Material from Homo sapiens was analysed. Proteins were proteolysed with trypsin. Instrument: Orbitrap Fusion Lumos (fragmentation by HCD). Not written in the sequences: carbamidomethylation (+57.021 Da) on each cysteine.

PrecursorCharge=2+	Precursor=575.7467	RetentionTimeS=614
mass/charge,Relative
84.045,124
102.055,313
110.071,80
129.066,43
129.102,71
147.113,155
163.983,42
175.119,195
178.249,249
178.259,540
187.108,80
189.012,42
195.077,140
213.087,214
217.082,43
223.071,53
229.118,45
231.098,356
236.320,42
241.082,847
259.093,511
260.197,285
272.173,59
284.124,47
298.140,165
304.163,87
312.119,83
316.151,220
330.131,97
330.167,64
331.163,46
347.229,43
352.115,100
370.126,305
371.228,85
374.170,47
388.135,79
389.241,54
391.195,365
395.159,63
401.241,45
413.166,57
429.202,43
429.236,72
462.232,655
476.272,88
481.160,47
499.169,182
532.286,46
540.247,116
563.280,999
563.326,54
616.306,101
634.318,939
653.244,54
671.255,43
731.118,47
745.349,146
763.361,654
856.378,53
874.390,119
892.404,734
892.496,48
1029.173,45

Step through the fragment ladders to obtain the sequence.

Precursor: m/z 575.7467; charge: 2+; neutral mass: 1149.479 Da.

y series, C-terminal residue first, counted from water plus a proton (19.018):
y1 175.119: +156.101 = R
y2 304.163: +129.044 = E
y3 391.195: +87.032 = S
y4 462.232: +71.037 = A
y5 563.280: +101.048 = T
y6 634.318: +71.038 = A
y7 763.361: +129.043 = E
y8 892.404: +129.043 = E
The last y ion falls 258.08 short of MH+, which corresponds to a mass that would fit E + E

With a proton (1.007) as the starting point, the b ladder from the N-terminus reads:
b2 259.093: +258.086 = a mass that would fit E + E
b3 388.135: +129.042 = E

These singly charged ions give only part of the sequence: {258.086}EEATASER.

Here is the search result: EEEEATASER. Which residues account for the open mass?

258.086: EE, 258.085 by calculation
Its calculated mass is 1149.479 Da, and the precursor gives 1149.479.

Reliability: 0.99
Assignments: 84.045 imm E-H2O, 102.055 a1, 175.119 y1, 217.082 int SE, 231.098 a2, 241.082 b2-H2O, 259.093 b2, 304.163 y2, 312.119 int EEA-H2O, 330.131 int EEA, 331.163 int ATAS, 370.126 b3-H2O, 374.170 y3-NH3, 388.135 b3, 391.195 y3, 462.232 y4, 499.169 b4-H2O, 563.280 y5, 616.306 y6-H2O, 634.318 y6, 671.255 b6-H2O, 745.349 y7-H2O, 763.361 y7, 874.390 y8-H2O, 892.404 y8